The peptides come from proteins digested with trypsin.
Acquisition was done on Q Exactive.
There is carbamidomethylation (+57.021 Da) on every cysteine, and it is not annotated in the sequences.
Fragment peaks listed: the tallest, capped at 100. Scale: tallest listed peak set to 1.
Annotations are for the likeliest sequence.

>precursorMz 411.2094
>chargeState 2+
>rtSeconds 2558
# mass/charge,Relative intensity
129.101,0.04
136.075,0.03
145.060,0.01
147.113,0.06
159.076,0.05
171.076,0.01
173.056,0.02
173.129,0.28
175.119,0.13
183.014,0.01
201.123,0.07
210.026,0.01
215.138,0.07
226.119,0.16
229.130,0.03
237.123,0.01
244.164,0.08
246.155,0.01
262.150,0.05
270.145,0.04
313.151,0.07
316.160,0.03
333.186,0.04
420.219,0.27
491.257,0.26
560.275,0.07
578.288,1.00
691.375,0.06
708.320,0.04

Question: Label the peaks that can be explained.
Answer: y1 at 175.119, y2 at 262.150, y3 at 333.186, y4 at 420.219, y3-NH3 at 316.160

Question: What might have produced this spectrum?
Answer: KEGSSASR
Conf.: very high, 98%

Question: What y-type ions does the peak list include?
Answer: y1, y2, y3 and y4.

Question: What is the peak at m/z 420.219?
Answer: Peak at m/z 420.219, assigned y4: the last 4 residues (SASR), charge 1+.